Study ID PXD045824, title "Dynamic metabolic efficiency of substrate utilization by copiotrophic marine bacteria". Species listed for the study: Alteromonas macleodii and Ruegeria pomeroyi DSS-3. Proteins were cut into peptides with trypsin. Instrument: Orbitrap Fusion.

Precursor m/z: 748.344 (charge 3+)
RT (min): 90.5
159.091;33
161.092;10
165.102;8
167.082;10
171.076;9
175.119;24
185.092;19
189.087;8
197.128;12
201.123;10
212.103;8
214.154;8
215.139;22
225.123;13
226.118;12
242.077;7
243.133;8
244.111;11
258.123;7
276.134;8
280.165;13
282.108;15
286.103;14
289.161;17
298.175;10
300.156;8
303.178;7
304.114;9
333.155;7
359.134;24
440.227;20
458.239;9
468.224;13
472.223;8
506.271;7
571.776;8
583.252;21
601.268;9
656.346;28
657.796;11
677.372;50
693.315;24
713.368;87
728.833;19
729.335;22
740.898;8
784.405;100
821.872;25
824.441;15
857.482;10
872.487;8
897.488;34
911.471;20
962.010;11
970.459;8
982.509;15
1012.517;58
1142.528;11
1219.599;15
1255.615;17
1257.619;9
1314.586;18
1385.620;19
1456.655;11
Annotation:
175.119 → y1 +R
289.161 → y3 +GG
677.372 → y6 +PYK
824.441 → y7 +F
911.471 → y8 +S
982.509 → y9 +A
1142.528 → y10 +C(+57.02)
571.776 → y10++
1314.586 → y12 +GD
657.796 → y12++
1385.620 → y13 +A
693.315 → y13++
1456.655 → y14 +A
728.833 → y14++
821.872 → y15++ +W
970.459 → y18++ +PSI
189.087 → b2 +TS
304.114 → b3 +D
171.076 → b2-H2O
286.103 → b3-H2O
161.092 → a2
280.165 → int(PSI-H2O)
298.175 → int(PSI)
458.239 → int(SIWA)
159.091 → imm(W)
729.335 → y14++ isotope
Peptide call: TSDPSIWAAGDC(+57.02)ASFPYKGGR (near certain, 99%)
Intensity explained: 39%
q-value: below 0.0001
Precursor neutral mass: 2242.010 Da